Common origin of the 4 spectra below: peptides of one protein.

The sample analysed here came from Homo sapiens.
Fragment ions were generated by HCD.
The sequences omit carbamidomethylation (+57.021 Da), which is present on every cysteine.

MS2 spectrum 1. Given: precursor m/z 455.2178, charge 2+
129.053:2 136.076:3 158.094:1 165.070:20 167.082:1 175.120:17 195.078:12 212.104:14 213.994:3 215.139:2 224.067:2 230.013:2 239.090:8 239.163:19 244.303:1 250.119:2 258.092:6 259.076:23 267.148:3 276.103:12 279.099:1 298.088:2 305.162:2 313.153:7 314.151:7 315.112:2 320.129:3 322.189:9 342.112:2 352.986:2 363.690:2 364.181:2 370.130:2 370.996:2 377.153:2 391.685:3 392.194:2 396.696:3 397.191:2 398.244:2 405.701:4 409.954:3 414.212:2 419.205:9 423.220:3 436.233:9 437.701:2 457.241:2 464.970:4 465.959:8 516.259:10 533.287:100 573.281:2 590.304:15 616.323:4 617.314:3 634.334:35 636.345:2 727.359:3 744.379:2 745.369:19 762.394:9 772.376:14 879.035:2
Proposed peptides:
1) M[Oxidation]QTPNFR 99%
Matched peaks: 533.287 is y4+; 634.334 is y5+; 259.076 is b2-NH3+; 745.369 is y6-NH3+; 175.120 is y1+; 212.104 is b2-CH4SO+; 276.103 is b2+; 516.259 is y4-NH3+; 419.205 is y3-NH3+; 322.189 is y2+; 436.233 is y3+; 762.394 is y6+; 313.153 is b3-CH4SO+; 258.092 is b2-H2O+; 616.323 is y5-H2O+; 267.148 is y4++; 423.220 is p-CH4SO++; 617.314 is y5-NH3+; 305.162 is y2-NH3+; 377.153 is b3+; 744.379 is y6-H2O+; 158.094 is y1-NH3+

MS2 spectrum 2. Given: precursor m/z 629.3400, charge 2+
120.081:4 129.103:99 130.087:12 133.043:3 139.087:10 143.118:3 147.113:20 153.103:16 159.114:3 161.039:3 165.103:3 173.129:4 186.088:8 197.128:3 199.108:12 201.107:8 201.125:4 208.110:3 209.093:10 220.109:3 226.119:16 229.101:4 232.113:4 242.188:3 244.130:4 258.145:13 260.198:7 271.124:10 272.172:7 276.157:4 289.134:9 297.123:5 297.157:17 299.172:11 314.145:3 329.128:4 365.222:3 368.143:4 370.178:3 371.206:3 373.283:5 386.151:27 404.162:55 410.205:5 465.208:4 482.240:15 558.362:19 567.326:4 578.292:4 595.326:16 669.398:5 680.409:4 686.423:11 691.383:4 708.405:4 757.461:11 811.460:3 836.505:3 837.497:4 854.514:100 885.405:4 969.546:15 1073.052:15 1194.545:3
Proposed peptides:
1) CKDPAQGQLLK 99%
Matched peaks: 854.514 is y8+; 129.103 is y1-H2O+; 404.162 is b3+; 386.151 is b3-H2O+; 147.113 is y1+; 558.362 is y5+; 297.157 is int(PAQ); 595.326 is int(PAQGQL); 482.240 is int(PAQGQ); 969.546 is y9+; 130.087 is y1-NH3+; 757.461 is y7+; 686.423 is y6+; 299.172 is int(GQL); 271.124 is b2-H2O+; 289.134 is b2+; 186.088 is int(QG); 260.198 is y2+; 373.283 is y3+; 669.398 is y6-NH3+; 244.130 is int(KD); 133.043 is a1+; 242.188 is y2-H2O+

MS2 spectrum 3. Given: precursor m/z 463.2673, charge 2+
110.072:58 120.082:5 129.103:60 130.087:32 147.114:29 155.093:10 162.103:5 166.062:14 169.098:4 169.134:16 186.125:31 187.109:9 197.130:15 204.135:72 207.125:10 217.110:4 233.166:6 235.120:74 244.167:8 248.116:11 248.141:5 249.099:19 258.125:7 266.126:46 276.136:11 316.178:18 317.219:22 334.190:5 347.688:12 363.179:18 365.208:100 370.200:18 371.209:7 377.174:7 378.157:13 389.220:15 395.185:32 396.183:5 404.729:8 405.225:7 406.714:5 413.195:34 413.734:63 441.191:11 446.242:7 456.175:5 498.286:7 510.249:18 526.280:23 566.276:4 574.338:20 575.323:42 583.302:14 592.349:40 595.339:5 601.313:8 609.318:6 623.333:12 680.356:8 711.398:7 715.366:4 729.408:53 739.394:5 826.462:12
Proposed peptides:
1) VPHQFIGK 99%
Matched peaks: 365.208 is y6++; 235.120 is int(PH); 204.135 is y2+; 413.734 is y7++; 129.103 is y1-H2O+; 110.072 is imm H; 729.408 is y6+; 266.126 is int(HQ); 575.323 is y5-NH3+; 592.349 is y5+; 413.195 is int(HQF); 130.087 is y1-NH3+; 186.125 is y2-H2O+; 147.114 is y1+; 526.280 is int(HQFI); 317.219 is y3+; 363.179 is int(PHQ); 316.178 is b3-H2O+; 510.249 is int(PHQF); 169.134 is a2+; 389.220 is int(QFI); 197.130 is b2+; 826.462 is y7+; 623.333 is int(PHQFI); 276.136 is int(QF); 207.125 is int(PH-CO); 187.109 is y2-NH3+; 680.356 is int(PHQFIG); 446.242 is int(QFIG); 405.225 is y7-NH3++; 609.318 is b5+; 334.190 is b3+; 120.082 is imm F; 248.141 is int(QF-CO)

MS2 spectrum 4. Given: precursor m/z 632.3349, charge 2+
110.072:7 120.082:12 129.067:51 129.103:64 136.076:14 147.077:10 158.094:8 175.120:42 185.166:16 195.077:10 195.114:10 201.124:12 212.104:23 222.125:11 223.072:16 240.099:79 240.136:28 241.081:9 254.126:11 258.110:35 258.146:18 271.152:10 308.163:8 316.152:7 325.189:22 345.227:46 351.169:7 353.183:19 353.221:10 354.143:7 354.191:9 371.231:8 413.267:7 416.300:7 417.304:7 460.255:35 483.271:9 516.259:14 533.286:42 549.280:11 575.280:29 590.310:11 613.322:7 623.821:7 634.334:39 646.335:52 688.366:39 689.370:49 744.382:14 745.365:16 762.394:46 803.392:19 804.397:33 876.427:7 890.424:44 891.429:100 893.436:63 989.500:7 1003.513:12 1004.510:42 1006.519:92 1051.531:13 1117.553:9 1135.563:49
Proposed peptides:
1) KELMQTPNFR 99%
Matched peaks: 1006.519 is y8+; 893.436 is y7+; 1135.563 is y9+; 762.394 is y6+; 533.286 is y4+; 175.120 is y1+; 634.334 is y5+; 240.136 is b2-H2O+; 258.146 is b2+; 745.365 is y6-NH3+; 516.259 is y4-NH3+; 744.382 is y6-H2O+; 120.082 is imm F; 353.221 is b3-H2O+; 1117.553 is y9-H2O+; 371.231 is b3+; 158.094 is y1-NH3+; 623.821 is p-NH3++; 989.500 is y8-NH3+

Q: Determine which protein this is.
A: Glycerol-3-phosphate dehydrogenase [NAD(+)], cytoplasmic (GPD1, P21695).

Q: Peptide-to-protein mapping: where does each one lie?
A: VPHQFIGK (93-100), CKDPAQGQLLK (168-178), KELMQTPNFR (178-187), MQTPNFR (181-187).

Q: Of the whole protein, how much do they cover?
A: They account for 28 of the protein's 349 residues (8%).